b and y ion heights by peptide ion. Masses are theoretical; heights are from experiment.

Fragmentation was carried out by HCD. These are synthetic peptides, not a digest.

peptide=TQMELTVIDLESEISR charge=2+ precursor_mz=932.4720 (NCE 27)
m/z 175.119 intensité 54 (y1); m/z 230.114 intensité 515 (b2);
m/z 262.151 intensité 68 (y2); m/z 361.154 intensité 163 (b3);
m/z 375.235 intensité 47 (y3); m/z 490.197 intensité 222 (b4);
m/z 504.278 intensité 46 (y4); m/z 591.310 intensité 131 (y5);
m/z 603.281 intensité 114 (b5); m/z 704.328 intensité 98 (b6);
m/z 720.352 intensité 165 (y6); m/z 803.397 intensité 77 (b7);
m/z 833.436 intensité 159 (y7); m/z 916.481 intensité 51 (b8);
m/z 948.463 intensité 541 (y8); m/z 1031.508 intensité 18 (b9);
m/z 1061.547 intensité 1000 (y9); m/z 1160.616 intensité 587 (y10);
m/z 1261.663 intensité 763 (y11); m/z 1374.747 intensité 340 (y12);
m/z 1503.790 intensité 211 (y13); m/z 1634.831 intensité 333 (y14)

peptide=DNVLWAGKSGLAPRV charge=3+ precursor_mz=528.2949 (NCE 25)
m/z 118.086 intensité 56 (y1); m/z 186.124 intensité 26 (y3++);
m/z 221.642 intensité 16 (y4++); m/z 230.077 intensité 394 (b2);
m/z 274.187 intensité 24 (y2); m/z 329.146 intensité 335 (b3);
m/z 371.240 intensité 66 (y3); m/z 442.230 intensité 55 (b4);
m/z 442.769 intensité 131 (y9++); m/z 478.288 intensité 338 (y10++);
m/z 555.361 intensité 26 (y5); m/z 571.327 intensité 1000 (y11++);
m/z 612.383 intensité 80 (y6); m/z 627.870 intensité 834 (y12++);
m/z 677.404 intensité 283 (y13++); m/z 699.415 intensité 85 (y7);
m/z 884.531 intensité 34 (y9)

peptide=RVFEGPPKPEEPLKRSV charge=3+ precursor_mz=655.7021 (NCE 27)
m/z 256.177 intensité 18 (b2); m/z 295.158 intensité 33 (b5++);
m/z 343.685 intensité 172 (b6++); m/z 350.229 intensité 36 (y6++);
m/z 361.219 intensité 27 (y3); m/z 392.211 intensité 45 (b7++);
m/z 403.245 intensité 46 (b3); m/z 414.751 intensité 66 (y7++);
m/z 456.259 intensité 78 (b8++); m/z 479.272 intensité 12 (y8++);
m/z 489.314 intensité 27 (y4); m/z 504.785 intensité 75 (b9++);
m/z 527.798 intensité 1000 (y9++); m/z 532.288 intensité 228 (b4);
m/z 569.306 intensité 88 (b10++); m/z 589.309 intensité 661 (b5);
m/z 602.398 intensité 12 (y5); m/z 633.828 intensité 175 (b11++);
m/z 640.372 intensité 20 (y11++); m/z 686.362 intensité 207 (b6);
m/z 688.898 intensité 39 (y12++); m/z 699.451 intensité 374 (y6);
m/z 717.409 intensité 188 (y13++); m/z 802.943 intensité 14 (b14++);
m/z 828.494 intensité 117 (y7); m/z 855.465 intensité 10 (y15++);
m/z 904.999 intensité 22 (y16++); m/z 911.510 intensité 448 (b8);
m/z 957.536 intensité 58 (y8); m/z 1054.589 intensité 548 (y9);
m/z 1137.605 intensité 18 (b10); m/z 1182.684 intensité 28 (y10);
m/z 1279.737 intensité 28 (y11)

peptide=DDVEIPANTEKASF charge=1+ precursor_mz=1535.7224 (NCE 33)
m/z 231.061 intensité 135 (b2); m/z 330.130 intensité 610 (b3);
m/z 452.250 intensité 506 (y4); m/z 459.172 intensité 1000 (b4);
m/z 572.256 intensité 189 (b5); m/z 581.293 intensité 151 (y5);
m/z 682.341 intensité 147 (y6); m/z 796.384 intensité 113 (y7);
m/z 964.473 intensité 931 (y9); m/z 1077.557 intensité 78 (y10)

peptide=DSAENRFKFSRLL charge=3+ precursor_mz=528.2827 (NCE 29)
m/z 203.066 intensité 205 (b2); m/z 245.186 intensité 9 (y2);
m/z 274.103 intensité 18 (b3); m/z 318.197 intensité 27 (y5++);
m/z 337.149 intensité 13 (b6++); m/z 382.245 intensité 22 (y6++);
m/z 401.287 intensité 8 (y3); m/z 403.146 intensité 15 (b4);
m/z 455.779 intensité 12 (y7++); m/z 474.730 intensité 16 (b8++);
m/z 488.319 intensité 104 (y4); m/z 533.830 intensité 48 (y8++);
m/z 548.265 intensité 34 (b9++); m/z 590.851 intensité 343 (y9++);
m/z 635.388 intensité 325 (y5); m/z 655.372 intensité 547 (y10++);
m/z 669.831 intensité 7 (b11++); m/z 673.290 intensité 23 (b6);
m/z 690.891 intensité 1000 (y11++); m/z 734.407 intensité 121 (y12++);
m/z 763.482 intensité 42 (y6); m/z 820.358 intensité 28 (b7);
m/z 910.551 intensité 10 (y7); m/z 948.453 intensité 11 (b8)

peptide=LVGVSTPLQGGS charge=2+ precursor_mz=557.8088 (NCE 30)
m/z 106.050 intensité 436 (y1); m/z 163.071 intensité 183 (y2);
m/z 213.160 intensité 525 (b2); m/z 220.093 intensité 78 (y3);
m/z 270.181 intensité 280 (b3); m/z 348.151 intensité 277 (y4);
m/z 369.250 intensité 193 (b4); m/z 456.282 intensité 69 (b5);
m/z 461.235 intensité 44 (y5); m/z 557.329 intensité 346 (b6);
m/z 558.288 intensité 1000 (y6); m/z 654.382 intensité 42 (b7);
m/z 659.336 intensité 56 (y7); m/z 746.368 intensité 46 (y8);
m/z 767.466 intensité 55 (b8); m/z 895.525 intensité 57 (b9)

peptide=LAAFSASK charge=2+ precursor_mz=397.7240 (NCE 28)
m/z 147.113 intensité 78 (y1); m/z 185.128 intensité 762 (b2);
m/z 234.145 intensité 110 (y2); m/z 256.166 intensité 41 (b3);
m/z 270.145 intensité 16 (y5++); m/z 305.182 intensité 52 (y3);
m/z 341.182 intensité 23 (y7++); m/z 392.214 intensité 171 (y4);
m/z 539.282 intensité 209 (y5); m/z 610.320 intensité 1000 (y6);
m/z 648.335 intensité 15 (b7); m/z 681.357 intensité 600 (y7)

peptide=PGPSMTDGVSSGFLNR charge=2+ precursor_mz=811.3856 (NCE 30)
m/z 155.081 intensité 280 (b2); m/z 175.119 intensité 246 (y1);
m/z 252.134 intensité 44 (b3); m/z 289.162 intensité 61 (y2);
m/z 339.166 intensité 145 (b4); m/z 402.246 intensité 59 (y3);
m/z 470.207 intensité 74 (b5); m/z 606.336 intensité 64 (y5);
m/z 686.281 intensité 384 (b7); m/z 693.368 intensité 196 (y6);
m/z 734.348 intensité 598 (y14++); m/z 780.400 intensité 923 (y7);
m/z 842.371 intensité 96 (b9); m/z 879.468 intensité 154 (y8);
m/z 936.490 intensité 1000 (y9); m/z 1051.517 intensité 543 (y10);
m/z 1152.564 intensité 826 (y11); m/z 1283.605 intensité 272 (y12);
m/z 1370.637 intensité 157 (y13)

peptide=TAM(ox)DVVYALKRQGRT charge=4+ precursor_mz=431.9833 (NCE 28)
m/z 120.066 intensité 2 (y1); m/z 173.092 intensité 80 (b2);
m/z 286.847 intensité 7 (y7+++); m/z 309.178 intensité 7 (y5++);
m/z 310.526 intensité 19 (y8+++); m/z 320.127 intensité 12 (b3);
m/z 333.188 intensité 3 (y3); m/z 364.881 intensité 119 (y9+++);
m/z 373.225 intensité 45 (y6++); m/z 397.903 intensité 33 (y10+++);
m/z 429.767 intensité 130 (y7++); m/z 430.926 intensité 14 (y11+++);
m/z 435.154 intensité 89 (b4); m/z 461.247 intensité 5 (y4);
m/z 465.286 intensité 396 (y8++); m/z 469.269 intensité 39 (y12+++);
m/z 518.280 intensité 156 (y13+++); m/z 534.223 intensité 118 (b5);
m/z 535.956 intensité 2 (b14+++); m/z 541.959 intensité 64 (y14+++);
m/z 546.817 intensité 1000 (y9++); m/z 596.352 intensité 377 (y10++);
m/z 633.291 intensité 26 (b6); m/z 645.886 intensité 92 (y11++);
m/z 703.399 intensité 141 (y12++); m/z 776.917 intensité 4 (y13++);
m/z 796.355 intensité 3 (b7)

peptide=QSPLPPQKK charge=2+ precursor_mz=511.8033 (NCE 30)
m/z 147.113 intensité 221 (y1); m/z 216.098 intensité 103 (b2);
m/z 299.190 intensité 128 (y5++); m/z 404.258 intensité 262 (y7++);
m/z 500.319 intensité 99 (y4); m/z 597.372 intensité 1000 (y5);
m/z 710.456 intensité 61 (y6); m/z 807.509 intensité 590 (y7)